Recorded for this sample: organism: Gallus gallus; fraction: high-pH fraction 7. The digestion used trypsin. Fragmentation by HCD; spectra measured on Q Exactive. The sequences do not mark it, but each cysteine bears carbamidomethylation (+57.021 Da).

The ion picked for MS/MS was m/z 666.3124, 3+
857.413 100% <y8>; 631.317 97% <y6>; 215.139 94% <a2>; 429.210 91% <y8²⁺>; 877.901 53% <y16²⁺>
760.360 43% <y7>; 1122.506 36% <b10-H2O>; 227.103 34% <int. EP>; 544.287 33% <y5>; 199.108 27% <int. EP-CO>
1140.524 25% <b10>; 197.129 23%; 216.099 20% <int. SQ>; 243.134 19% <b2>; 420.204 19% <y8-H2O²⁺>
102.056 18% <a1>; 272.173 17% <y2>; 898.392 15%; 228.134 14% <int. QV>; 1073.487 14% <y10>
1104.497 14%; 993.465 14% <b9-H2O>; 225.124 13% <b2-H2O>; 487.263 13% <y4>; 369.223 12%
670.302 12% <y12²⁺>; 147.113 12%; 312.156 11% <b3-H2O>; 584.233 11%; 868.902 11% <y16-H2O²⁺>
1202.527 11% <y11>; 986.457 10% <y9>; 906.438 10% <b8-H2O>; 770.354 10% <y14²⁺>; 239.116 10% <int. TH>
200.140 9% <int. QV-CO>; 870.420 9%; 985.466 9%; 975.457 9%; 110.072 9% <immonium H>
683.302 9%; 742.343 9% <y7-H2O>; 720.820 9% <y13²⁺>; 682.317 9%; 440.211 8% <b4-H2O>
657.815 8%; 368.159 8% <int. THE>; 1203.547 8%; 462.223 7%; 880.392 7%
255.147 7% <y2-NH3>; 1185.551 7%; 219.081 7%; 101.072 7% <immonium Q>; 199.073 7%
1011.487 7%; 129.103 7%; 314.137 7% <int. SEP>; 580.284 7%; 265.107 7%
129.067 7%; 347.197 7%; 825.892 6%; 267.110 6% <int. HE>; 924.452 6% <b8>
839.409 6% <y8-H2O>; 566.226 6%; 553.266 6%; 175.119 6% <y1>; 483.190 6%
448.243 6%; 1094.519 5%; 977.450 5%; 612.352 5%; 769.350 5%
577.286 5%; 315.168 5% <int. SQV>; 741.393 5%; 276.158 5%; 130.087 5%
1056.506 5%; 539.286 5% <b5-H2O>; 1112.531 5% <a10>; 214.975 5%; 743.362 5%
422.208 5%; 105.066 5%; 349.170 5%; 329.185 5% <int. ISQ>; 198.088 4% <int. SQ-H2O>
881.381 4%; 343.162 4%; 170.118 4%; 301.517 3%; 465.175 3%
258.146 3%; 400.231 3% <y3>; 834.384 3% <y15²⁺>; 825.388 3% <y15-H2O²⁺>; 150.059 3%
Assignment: EISQVTHESEPESGSQPR (firm)
Modifications: none
Error: +1.0 ppm
Matched intensity: 74%
Measured neutral mass: 1995.915 Da
Stretches of unproven order: E1-I2